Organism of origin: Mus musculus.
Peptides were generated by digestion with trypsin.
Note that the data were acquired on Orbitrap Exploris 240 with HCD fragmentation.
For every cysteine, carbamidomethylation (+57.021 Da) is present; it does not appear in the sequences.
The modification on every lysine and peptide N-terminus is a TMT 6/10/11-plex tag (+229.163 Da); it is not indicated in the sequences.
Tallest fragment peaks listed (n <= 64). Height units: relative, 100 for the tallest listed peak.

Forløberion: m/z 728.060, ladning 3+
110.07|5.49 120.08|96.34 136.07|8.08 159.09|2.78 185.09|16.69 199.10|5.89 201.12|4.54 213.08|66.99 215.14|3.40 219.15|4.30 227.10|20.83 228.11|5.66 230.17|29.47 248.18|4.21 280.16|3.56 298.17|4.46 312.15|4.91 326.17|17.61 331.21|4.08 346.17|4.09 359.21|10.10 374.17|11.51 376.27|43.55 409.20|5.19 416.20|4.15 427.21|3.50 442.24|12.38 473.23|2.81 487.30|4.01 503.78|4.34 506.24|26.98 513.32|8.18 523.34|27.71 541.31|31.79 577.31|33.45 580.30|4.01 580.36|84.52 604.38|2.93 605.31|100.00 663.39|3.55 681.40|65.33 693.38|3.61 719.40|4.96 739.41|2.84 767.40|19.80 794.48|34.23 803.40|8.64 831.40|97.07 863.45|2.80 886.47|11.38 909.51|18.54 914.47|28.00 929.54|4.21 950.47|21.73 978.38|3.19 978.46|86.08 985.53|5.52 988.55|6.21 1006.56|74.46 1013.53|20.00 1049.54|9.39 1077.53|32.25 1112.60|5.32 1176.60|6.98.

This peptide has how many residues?
Residues: 15.

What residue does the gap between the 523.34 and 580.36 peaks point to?
Observed 57.02, residue mass 57.02, matched to glycine (G).

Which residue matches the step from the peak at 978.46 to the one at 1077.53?
The gap amounts to 99.07; the matching residue is valine (V) at residue mass 99.07.

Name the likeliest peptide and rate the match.
EM[+15.9949]VPEFVVPDLTGFK
Match confidence: firm

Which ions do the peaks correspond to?
376.27 y1 +K; 523.34 y2 +F; 580.36 y3 +G; 681.40 y4 +T; 794.48 y5 +L; 909.51 y6 +D; 1006.56 y7 +P; 503.78 y7++; 359.21 b1 +E; 506.24 b2 +M[+15.9949]; 605.31 b3 +V; 831.40 b5 +PE; 978.46 b6 +F; 1077.53 b7 +V; 1176.60 b8 +V; 663.39 y4-H2O; 988.55 y7-H2O; 442.24 b2-CH4SO; 541.31 b3-CH4SO; 767.40 b5-CH4SO; 914.47 b6-CH4SO; 1013.53 b7-CH4SO; 1112.60 b8-CH4SO; 331.21 a1; 577.31 a3; 803.40 a5; 950.47 a6; 1049.54 a7; 185.09 internal PD-CO; 199.10 internal PE-CO; 213.08 internal PD; 215.14 internal LT; 227.10 internal PE; 312.15 internal VPD; 326.17 internal VPE; 374.17 internal PEF; 427.21 internal PDLT; 473.23 internal VPEF; 120.08 immonium F; 230.17 whole tag

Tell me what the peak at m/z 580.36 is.
The peak at m/z 580.36 is assigned to y3, which represents the last 3 residues (GFK), charge 1+.

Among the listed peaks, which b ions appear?
b1, b2, b3, b5, b6, b7 and b8.

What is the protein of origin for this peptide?
Large ribosomal subunit protein mL41 (Mrpl41, Q9CQN7), residues 53 to 67.

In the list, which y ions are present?
y1, y2, y3, y4, y5, y6 and y7.